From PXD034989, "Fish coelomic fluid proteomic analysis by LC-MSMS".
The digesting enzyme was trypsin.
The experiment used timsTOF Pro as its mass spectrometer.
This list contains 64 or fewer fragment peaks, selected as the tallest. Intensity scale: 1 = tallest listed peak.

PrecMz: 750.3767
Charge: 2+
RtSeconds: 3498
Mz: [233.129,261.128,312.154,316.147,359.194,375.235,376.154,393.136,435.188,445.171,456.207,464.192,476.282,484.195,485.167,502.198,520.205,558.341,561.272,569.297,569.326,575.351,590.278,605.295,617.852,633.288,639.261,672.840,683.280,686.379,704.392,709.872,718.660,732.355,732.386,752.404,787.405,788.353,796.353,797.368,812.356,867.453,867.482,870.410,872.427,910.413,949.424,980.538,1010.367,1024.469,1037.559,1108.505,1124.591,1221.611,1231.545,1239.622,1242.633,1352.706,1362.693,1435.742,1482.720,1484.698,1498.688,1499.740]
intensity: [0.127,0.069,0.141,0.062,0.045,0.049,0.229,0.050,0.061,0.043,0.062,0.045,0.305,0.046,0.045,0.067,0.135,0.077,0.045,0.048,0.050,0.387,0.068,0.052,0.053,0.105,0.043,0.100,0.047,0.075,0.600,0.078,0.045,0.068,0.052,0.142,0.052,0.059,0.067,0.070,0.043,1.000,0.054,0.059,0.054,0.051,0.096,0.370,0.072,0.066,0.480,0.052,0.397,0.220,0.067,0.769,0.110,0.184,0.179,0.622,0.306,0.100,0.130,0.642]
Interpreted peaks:
y(3) 375.235
y(4) 476.282
y(5) 575.351
y(6) 704.392
y(7) 867.453
y(8) 980.538
y(9) 1037.559
y(10) 1124.591
y(11) 1239.622
y(12) 1352.706
b(2) 261.128
b(3) 376.154
b(5) 520.205
b(6) 633.288
b(7) 796.353
b(9) 1024.469
y(6)-H2O 686.379
y(11)-H2O 1221.611
b(3)-CH4SO 312.154
b(4)-H2O 445.171
b(5)-CH4SO 456.207
b(5)-H2O 502.198
b(7)-CH4SO 732.355
a(2) 233.129
a(6) 605.295
prec 1499.740
int IDS 316.147
Peptide call: M[+15.9949]IDSGLYEVTISR
Confidence in the match: very high
Not ruled out: none found
PTMs: oxidation on M1
Theoretical neutral mass: 1498.7337 Da
Observed mass: 1498.739 Da
Stretches of unproven order: I11-R13